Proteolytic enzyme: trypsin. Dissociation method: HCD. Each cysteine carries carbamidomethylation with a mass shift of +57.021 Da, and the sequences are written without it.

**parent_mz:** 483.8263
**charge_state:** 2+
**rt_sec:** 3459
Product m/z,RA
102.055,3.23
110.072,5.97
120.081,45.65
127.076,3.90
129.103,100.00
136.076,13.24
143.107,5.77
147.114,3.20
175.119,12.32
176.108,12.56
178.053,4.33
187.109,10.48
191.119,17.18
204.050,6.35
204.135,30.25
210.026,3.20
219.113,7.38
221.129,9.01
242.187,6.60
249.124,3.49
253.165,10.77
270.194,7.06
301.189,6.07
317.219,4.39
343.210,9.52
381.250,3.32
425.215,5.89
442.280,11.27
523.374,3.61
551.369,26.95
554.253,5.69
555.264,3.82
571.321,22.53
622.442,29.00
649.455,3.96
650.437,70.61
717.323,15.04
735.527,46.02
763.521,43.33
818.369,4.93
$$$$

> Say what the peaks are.
y2-NH3	187.109
y2	204.135
b2-NH3	253.165
b2	270.194
y3	317.219
int(PIAV)	381.250
a5	523.374
b5	551.369
a6	622.442
b6	650.437
a7	735.527
b7	763.521

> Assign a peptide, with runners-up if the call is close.
LRPIAVIKG [98%]

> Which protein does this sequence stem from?
RNA-splicing ligase RtcB homolog (RTCB, Q9Y3I0), residues 497 to 505.

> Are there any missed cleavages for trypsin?
missed=1; after K8.

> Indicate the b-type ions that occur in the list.
b2, b5, b6 and b7.